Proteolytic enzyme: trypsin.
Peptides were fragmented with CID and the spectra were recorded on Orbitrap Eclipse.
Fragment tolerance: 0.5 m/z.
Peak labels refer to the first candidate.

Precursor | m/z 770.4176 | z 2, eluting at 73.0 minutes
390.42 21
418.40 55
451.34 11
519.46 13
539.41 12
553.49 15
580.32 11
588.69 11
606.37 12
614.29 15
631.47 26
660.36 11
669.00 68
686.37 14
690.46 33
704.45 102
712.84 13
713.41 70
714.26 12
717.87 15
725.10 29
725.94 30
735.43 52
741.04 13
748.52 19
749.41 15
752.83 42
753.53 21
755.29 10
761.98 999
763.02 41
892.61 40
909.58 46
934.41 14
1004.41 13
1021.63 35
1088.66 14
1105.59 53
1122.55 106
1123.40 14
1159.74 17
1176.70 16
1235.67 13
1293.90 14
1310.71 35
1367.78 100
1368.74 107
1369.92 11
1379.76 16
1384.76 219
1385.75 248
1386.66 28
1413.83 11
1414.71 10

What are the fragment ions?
{"631.47": "y6", "1021.63": "y9 +SFR", "1122.55": "y10 +T", "418.40": "b1 +(tmtpro)-L", "753.53": "b4 +TSF", "909.58": "b5 +R", "669.00": "b9 2+", "704.45": "b10 2+ +A", "735.43": "b4-H2O", "892.61": "b5-NH3", "390.42": "a1", "1123.40": "y10 13C"}

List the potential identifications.
(tmtpro)-LTSFRPVAC(cam)AN
Certainty: near certain, 99%